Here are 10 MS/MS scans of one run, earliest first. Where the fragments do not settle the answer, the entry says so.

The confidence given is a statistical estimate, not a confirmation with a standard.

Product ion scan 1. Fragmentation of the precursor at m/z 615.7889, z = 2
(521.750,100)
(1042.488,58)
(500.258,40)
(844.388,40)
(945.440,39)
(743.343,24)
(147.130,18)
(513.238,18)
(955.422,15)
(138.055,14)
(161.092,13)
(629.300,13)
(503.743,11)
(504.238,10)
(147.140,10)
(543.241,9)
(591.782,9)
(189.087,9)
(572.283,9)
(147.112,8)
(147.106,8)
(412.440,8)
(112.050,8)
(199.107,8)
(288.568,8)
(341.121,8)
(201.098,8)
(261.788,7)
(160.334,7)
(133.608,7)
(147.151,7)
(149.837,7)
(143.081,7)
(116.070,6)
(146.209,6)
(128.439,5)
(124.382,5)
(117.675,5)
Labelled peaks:
521.750,y9++
1042.488,y9
500.258,y4
844.388,y7
945.440,y8
743.343,y6
513.238,y9-NH3++
161.092,a2
629.300,y5
543.241,internal-PTTNE
189.087,b2
199.107,internal-TP
Best hit: STPTTNEPNNR [almost certain, 99%]
Mods: none
Monoisotopic mass: 1229.5636 Da
Precursor error: -0.3 ppm
Matched intensity: 63%
Residues whose order the peaks leave open: S1-T2, P8-R11

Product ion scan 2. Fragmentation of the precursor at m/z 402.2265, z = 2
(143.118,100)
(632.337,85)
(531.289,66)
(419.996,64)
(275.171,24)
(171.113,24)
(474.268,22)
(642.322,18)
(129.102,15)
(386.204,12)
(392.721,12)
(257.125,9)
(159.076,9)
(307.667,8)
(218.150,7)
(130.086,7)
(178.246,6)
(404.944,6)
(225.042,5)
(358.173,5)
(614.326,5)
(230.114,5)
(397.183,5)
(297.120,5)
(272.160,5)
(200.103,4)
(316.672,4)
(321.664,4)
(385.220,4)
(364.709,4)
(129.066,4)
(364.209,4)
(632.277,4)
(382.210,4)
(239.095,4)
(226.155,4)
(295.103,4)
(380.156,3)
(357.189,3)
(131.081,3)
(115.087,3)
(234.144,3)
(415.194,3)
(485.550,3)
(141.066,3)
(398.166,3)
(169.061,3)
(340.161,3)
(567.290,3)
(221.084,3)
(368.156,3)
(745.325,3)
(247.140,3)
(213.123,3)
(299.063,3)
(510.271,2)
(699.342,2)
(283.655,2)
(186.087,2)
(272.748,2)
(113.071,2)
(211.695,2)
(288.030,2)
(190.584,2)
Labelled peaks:
143.118,a2
632.337,y7
531.289,y6
275.171,y3
171.113,b2
474.268,y5
129.102,y1-H2O
386.204,y4-NH3
392.721,precursor-H2O++
257.125,internal-GAQ
159.076,internal-TG
307.667,y7-H2O++
218.150,y2
130.086,y1-NH3
358.173,internal-TGAQ
614.326,y7-H2O
230.114,internal-TGA
272.160,b3
200.103,internal-AQ
316.672,y7++
385.220,y4-H2O
364.709,y8-H2O++ isotope
129.066,internal-GA
364.209,y8-H2O++
382.210,b5-H2O
131.081,internal-TG-CO
141.066,internal-TG-H2O
567.290,b7-H2O
510.271,b6-H2O
186.087,internal-QG
Best hit: GLTGAQGAK at M+1 [almost certain, 99%]
Mods: none
Monoisotopic mass: 801.4345 Da
Matched intensity: 71%
Residues whose order the peaks leave open: G1-L2, A5-Q6, A8-K9

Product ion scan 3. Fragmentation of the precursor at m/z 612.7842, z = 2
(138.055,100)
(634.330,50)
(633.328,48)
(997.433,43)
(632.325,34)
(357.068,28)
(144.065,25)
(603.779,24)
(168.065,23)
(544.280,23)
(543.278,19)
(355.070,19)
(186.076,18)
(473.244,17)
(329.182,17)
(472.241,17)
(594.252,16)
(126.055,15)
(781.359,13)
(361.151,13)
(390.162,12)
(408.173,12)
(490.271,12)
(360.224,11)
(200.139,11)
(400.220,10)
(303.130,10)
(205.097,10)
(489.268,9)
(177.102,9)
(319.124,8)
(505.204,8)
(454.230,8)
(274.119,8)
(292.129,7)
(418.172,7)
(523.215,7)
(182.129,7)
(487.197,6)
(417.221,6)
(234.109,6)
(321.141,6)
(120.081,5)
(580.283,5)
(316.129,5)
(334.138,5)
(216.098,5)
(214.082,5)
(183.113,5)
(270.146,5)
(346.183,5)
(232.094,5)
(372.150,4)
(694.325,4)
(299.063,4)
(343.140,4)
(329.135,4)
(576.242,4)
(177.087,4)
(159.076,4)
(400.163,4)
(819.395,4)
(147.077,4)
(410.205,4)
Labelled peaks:
997.433,y9
603.779,precursor-H2O++
781.359,y7
200.139,a2
417.221,y4
580.283,y5
346.183,y3
694.325,y6
Best hit: QVSESNYAGNR [highly likely, 90%]
Mods: none
Monoisotopic mass: 1223.5531 Da
Precursor error: +0.6 ppm
Matched intensity: 13%
Protein: Peptidoglycan hydrolase PcsB (pcsB, A0A0H2US70)
Taxon: Streptococcus pneumoniae
Residues whose order the peaks leave open: Q1-V2, S3-E4, G9-R11

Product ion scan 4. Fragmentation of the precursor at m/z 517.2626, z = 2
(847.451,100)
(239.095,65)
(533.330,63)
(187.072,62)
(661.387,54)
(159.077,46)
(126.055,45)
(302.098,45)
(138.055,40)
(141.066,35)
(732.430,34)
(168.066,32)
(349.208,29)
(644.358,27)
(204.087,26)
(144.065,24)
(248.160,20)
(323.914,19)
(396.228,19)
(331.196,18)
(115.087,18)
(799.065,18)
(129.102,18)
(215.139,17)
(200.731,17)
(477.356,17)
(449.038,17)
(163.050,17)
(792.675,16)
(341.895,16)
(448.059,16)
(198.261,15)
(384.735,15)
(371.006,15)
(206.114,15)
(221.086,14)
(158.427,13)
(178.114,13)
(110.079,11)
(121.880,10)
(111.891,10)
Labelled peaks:
847.451,y8
533.330,y5
187.072,b2
661.387,y6
159.077,a2
302.098,b3
732.430,y7
349.208,y3
644.358,y6-NH3
248.160,y2
331.196,y6++
129.102,y1-H2O
215.139,internal-LT
Best hit: ADDAQALTTK [almost certain, 99%]
Mods: none
Monoisotopic mass: 1032.5088 Da
Precursor error: +1.8 ppm
Matched intensity: 48%
Protein: Peptidoglycan hydrolase PcsB (pcsB, A0A0H2US70)
Taxon: Streptococcus pneumoniae
Residues whose order the peaks leave open: A1-D2, A6-L7, T9-K10

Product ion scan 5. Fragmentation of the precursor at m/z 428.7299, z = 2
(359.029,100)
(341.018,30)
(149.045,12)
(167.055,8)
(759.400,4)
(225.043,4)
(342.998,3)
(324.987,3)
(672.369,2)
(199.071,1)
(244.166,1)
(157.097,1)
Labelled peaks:
759.400,y7
672.369,y6
244.166,y2
157.097,a2
Best hit: PSSVNQPK [highly likely, 90%]
Mods: none
Monoisotopic mass: 855.4450 Da
Precursor error: +0.3 ppm
Matched intensity: 5%
Protein: Elongation factor Tu (tuf, P64030)
Taxon: Streptococcus pneumoniae
Residues whose order the peaks leave open: S3-Q6, P7-K8

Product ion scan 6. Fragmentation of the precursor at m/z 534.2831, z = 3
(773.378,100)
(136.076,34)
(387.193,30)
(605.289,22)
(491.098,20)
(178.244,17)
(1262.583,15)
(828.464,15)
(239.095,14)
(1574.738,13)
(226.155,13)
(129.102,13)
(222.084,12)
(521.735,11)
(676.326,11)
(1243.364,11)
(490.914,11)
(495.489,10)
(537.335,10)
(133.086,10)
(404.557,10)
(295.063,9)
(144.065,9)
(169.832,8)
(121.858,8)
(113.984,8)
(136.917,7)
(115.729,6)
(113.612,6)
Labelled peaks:
773.378,y7
136.076,immonium Y
387.193,y7++
605.289,y5
828.464,b7
226.155,internal-PK
129.102,y1-H2O
676.326,y6
537.335,b5
Best hit: LPKPTYQPASDQQK [about even, 45%] / IPKPTYQPASDQQK [about even, 45%]
Mass alone cannot separate the I and L versions.

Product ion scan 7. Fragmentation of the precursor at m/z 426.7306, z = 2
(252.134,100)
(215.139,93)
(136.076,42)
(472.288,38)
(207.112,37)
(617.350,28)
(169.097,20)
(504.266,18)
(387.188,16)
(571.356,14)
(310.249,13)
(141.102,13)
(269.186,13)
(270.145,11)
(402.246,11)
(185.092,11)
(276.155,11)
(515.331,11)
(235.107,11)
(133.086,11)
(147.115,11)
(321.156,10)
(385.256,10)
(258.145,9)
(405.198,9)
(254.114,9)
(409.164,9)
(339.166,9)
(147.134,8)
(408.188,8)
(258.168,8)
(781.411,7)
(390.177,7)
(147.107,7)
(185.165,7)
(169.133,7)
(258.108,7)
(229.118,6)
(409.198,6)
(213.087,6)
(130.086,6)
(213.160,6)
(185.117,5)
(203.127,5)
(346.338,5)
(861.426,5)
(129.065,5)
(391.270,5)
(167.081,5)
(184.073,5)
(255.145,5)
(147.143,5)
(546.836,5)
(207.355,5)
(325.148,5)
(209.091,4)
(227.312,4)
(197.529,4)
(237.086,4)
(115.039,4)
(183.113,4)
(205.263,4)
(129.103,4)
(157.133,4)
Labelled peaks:
136.076,immonium Y
207.112,a2
617.350,y5
504.266,y4
387.188,y3-H2O
276.155,y2
235.107,b2
147.115,y1
258.145,y2-H2O
405.198,y3
130.086,y1-NH3
129.103,y1-H2O
Best hit: AYIVEEK at M+1 [almost certain, 99%]
Mods: none
Monoisotopic mass: 850.4436 Da
Matched intensity: 26%
Residues whose order the peaks leave open: A1-Y2

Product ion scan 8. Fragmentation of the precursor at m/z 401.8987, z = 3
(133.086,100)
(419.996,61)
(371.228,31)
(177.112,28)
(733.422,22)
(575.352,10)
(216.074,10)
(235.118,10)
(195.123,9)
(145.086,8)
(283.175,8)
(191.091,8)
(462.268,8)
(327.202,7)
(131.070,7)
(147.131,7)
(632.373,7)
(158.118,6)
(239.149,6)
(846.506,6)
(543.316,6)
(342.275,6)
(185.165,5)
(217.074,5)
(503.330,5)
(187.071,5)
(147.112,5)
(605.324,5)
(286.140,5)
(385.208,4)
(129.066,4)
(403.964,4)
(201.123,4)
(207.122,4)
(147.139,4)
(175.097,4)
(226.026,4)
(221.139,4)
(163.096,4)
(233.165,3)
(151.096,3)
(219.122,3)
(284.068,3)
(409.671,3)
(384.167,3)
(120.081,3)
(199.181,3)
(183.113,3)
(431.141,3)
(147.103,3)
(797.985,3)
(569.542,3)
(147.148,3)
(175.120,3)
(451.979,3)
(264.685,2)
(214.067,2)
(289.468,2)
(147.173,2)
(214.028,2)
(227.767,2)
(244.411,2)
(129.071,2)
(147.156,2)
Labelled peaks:
733.422,y6
632.373,y5
846.506,y7
503.330,y4
147.112,y1
129.066,b2
Best hit: AGEVITELSRK at M+1 [more likely than not, 75%]

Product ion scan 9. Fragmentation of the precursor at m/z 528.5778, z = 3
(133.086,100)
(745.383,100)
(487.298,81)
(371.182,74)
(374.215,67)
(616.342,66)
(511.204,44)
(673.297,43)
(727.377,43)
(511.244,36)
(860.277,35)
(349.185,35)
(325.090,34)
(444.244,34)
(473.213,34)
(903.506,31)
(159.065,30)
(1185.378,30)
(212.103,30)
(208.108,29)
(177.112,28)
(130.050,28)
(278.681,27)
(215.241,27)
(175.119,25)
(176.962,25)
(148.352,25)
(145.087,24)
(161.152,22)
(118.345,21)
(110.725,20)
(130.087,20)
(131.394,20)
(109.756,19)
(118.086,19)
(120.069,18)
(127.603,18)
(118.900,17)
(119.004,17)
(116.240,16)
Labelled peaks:
745.383,y6
487.298,y4
374.215,y3
616.342,y5
673.297,b6-H2O
727.377,y6-H2O
473.213,b4-H2O
175.119,y1
Best hit: QFSQAEM(ox)EELQAR at M+1 [almost certain, 99%]
Mods: oxidation on M7
Monoisotopic mass: 1581.7093 Da
Matched intensity: 32%
Protein: Cell division protein DivIVA (divIVA, Q8CWP9)
Taxon: Streptococcus pneumoniae
Residues whose order the peaks leave open: Q1-M7, Q11-A12

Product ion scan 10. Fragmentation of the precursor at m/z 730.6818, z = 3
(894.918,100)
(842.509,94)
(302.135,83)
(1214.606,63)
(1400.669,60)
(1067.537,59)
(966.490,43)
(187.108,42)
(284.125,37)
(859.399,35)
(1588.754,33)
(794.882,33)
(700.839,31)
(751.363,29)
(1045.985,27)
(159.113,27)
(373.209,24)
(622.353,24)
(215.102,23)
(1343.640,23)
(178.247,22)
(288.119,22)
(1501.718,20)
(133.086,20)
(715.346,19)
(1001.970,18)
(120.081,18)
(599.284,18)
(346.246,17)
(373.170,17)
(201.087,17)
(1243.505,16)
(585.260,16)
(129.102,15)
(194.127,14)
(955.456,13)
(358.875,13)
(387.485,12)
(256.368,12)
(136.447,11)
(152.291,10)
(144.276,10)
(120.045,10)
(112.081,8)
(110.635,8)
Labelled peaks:
894.918,y16++
302.135,b3
1214.606,y10
1400.669,y12
1067.537,y9
966.490,y8
187.108,b2
284.125,b3-H2O
859.399,y15++
1588.754,y14
794.882,y14++
700.839,y12++
751.363,y13++
159.113,a2
622.353,y5
215.102,internal-DV
1343.640,y11
288.119,internal-AES
1501.718,y13
1001.970,y18++
120.081,immonium F
346.246,y3
373.170,internal-SDVA
201.087,internal-AE
129.102,y1-H2O
Best hit: VSDVAESTGEFTSEQFEKAK at M+1 [almost certain, 99%]
Mods: none
Monoisotopic mass: 2188.0172 Da
Matched intensity: 70%
Residues whose order the peaks leave open: V1-S2, S13-Q15, F16-E17, K18-K20

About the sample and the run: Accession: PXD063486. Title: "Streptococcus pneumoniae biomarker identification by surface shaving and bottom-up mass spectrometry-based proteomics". The material is from Streptococcus pneumoniae. Experimental condition: strain: CCUG 17113; material: intact cells (surface-shaved peptides); medium: Columbia agar with 5% horse blood; time: 18 h (stationary phase); extract: trypsin surface shaving; method: Orbitrap Fusion Lumos, DDA. The sample was digested using trypsin.